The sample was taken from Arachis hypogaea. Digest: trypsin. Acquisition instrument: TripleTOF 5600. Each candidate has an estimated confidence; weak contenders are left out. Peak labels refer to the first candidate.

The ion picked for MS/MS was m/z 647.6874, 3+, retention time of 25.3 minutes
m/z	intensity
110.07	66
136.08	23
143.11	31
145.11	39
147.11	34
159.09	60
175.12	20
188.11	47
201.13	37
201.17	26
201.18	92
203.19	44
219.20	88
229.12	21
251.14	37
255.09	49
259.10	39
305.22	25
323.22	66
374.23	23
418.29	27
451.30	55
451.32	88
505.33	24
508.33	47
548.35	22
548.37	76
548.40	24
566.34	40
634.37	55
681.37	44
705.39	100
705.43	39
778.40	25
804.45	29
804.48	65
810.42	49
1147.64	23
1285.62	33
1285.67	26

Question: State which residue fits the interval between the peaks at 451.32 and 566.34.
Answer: Here the gap is 115.02, a match for aspartate (D) with its residue mass of 115.03.

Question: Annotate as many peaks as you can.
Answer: y1 at 451.32 | b2 at 505.33 | y2 at 566.34 | b3 at 634.37 | y3 at 681.37 | b4 at 705.39 | b5 at 804.48 | y4 at 810.42

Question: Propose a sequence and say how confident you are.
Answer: (+304.21)-SIEAVVEVEDDK(+304.21)
Probability: 0.99